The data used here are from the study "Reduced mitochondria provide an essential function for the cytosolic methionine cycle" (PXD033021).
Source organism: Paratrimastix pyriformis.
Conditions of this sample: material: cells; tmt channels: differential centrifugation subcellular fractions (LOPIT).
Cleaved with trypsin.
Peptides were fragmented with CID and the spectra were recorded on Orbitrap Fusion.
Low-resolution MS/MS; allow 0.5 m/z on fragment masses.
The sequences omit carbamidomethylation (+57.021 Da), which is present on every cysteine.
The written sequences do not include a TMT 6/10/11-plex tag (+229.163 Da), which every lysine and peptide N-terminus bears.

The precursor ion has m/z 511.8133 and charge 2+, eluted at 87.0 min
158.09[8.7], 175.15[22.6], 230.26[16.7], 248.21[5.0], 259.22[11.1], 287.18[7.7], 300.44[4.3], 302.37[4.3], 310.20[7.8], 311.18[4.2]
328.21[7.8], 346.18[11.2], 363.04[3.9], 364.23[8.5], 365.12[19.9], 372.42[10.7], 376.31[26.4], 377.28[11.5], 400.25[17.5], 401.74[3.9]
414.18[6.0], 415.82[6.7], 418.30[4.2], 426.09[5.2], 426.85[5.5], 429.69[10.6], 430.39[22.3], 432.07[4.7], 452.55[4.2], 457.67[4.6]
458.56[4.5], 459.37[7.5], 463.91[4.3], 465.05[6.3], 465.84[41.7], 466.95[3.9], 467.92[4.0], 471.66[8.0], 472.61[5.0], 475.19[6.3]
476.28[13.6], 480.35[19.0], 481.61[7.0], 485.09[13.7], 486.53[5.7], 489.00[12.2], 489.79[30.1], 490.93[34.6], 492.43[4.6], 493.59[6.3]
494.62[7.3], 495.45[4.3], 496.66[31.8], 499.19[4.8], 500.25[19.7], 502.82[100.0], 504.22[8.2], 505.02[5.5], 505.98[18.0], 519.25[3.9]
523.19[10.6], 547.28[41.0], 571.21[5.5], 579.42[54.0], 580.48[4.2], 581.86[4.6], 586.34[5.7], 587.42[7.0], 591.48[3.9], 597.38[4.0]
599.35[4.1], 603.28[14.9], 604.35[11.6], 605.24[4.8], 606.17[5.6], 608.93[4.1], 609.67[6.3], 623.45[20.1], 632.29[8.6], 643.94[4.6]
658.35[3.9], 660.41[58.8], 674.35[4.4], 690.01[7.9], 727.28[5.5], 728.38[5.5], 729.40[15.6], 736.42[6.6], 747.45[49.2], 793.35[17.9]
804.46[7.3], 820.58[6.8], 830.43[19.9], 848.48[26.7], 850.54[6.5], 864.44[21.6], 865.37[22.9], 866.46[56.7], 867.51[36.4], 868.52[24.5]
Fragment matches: 175.15: y1, 476.28: y4, 623.45: y5, 736.42: y6, 287.18: b1, 400.25: b2, 547.28: b3, 660.41: b4, 747.45: b5, 848.48: b6, 158.09: y1-NH3, 346.18: y3-NH3, 729.40: b5-H2O, 830.43: b6-H2O, 259.22: a1, 372.42: a2, 519.25: a3, 502.82: p-H2O^2+
Top candidate: GLFLSTR (high, 99%)
Modifications: only the fixed ones | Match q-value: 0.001 | Protein's organism: Paratrimastix pyriformis | Measured neutral mass: 1021.612 Da | Order taken from the database: none